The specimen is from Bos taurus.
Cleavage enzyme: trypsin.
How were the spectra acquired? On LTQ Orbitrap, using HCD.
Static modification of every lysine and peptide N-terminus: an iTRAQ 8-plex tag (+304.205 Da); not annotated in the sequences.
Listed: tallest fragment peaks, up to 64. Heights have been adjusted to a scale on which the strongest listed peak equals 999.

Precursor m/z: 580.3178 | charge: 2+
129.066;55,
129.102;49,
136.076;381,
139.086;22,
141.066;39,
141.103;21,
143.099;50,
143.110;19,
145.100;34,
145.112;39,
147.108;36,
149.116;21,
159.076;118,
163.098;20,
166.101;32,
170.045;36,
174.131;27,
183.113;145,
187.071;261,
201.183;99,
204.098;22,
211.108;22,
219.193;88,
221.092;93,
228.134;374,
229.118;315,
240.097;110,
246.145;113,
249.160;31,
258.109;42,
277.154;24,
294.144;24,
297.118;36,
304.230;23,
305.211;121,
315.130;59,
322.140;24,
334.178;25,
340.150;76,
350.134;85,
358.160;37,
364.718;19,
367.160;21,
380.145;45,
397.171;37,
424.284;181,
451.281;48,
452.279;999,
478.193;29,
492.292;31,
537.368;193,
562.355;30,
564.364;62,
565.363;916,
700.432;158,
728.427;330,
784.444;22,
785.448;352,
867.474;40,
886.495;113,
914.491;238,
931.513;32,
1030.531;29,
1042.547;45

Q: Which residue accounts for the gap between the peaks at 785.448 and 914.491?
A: Spacing 129.043 -> glutamate (E), residue mass 129.043.

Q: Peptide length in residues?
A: A total of 7 residues.

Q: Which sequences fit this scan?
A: FLYGEQV - very high

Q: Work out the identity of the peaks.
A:
246.145,y(2)
452.279,b(1)
565.363,b(2)
728.427,b(3)
785.448,b(4)
914.491,b(5)
1042.547,b(6)
228.134,y(2)-H2O
229.118,y(2)-NH3
358.160,y(3)-NH3
424.284,a(1)
537.368,a(2)
700.432,a(3)
886.495,a(5)
159.076,int. GE-CO
187.071,int. GE
221.092,int. YG
240.097,int. EQ-H2O
249.160,int. LY-CO
258.109,int. EQ
277.154,int. LY
297.118,int. GEQ-H2O
315.130,int. GEQ
334.178,int. LYG
350.134,int. YGE
478.193,int. YGEQ
136.076,imm. Y
305.211,tag ion

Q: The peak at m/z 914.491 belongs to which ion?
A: For m/z 914.491, the assignment is b(5): the first 5 residues (FLYGE), charge 1+.

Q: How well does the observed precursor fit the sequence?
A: Against the calculated m/z of 580.3187, the error is -1.5 ppm.